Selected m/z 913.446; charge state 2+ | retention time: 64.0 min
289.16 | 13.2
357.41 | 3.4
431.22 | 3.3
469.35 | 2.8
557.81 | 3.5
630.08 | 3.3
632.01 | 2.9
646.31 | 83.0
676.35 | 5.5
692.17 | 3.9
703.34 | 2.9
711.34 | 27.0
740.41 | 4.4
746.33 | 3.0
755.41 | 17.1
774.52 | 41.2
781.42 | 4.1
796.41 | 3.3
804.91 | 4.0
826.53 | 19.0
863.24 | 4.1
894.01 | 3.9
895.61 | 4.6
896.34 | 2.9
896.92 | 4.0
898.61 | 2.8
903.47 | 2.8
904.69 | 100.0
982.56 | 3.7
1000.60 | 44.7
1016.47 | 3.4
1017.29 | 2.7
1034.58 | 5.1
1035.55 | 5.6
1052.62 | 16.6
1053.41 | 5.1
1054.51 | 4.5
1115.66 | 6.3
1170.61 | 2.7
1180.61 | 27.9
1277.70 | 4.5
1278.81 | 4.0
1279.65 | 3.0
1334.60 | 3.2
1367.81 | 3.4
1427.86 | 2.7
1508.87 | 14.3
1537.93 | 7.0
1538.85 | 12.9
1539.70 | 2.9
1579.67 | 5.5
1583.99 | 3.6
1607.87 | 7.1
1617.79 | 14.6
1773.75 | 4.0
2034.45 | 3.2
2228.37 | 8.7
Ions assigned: {"289.16": "y2", "557.81": "y9^2+", "646.31": "y5", "711.34": "y12^2+", "774.52": "y6", "826.53": "b8", "895.61": "a9", "903.47": "y7", "904.69": "precursor-H2O^2+", "982.56": "y8-H2O", "1000.60": "y8", "1034.58": "b10-H2O", "1035.55": "b10-NH3", "1052.62": "b10", "1180.61": "b11", "1334.60": "y11", "1508.87": "y13", "1537.93": "b14", "1607.87": "y14"}
Rank 1: AFVSSGYNPEKPMENR - 0.99
PTMs: none; Calculated mass: 1824.8465 Da; Matched intensity: 71%; Cleavages seen: 10 of 15; Protein: Sulfite reductase, dissimilatory-type, subunit beta (dsrB, A0A975GSN7); Position in protein: 2-17; Residues the ladder does not order: A1-F2, G6-Y7, P12-E14, N15-R16

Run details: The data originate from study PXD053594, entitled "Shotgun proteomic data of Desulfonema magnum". The sample under study is from Desulfonema magnum str. Montpellier. Conditions of this sample: material: cells; medium: benzoate; extract: whole-cell lysate, in-solution tryptic digest (shotgun). The peptides result from digestion with trypsin. Measured on Bruker Daltonics amaZon series. Low-resolution MS/MS; allow 0.5 m/z on fragment masses.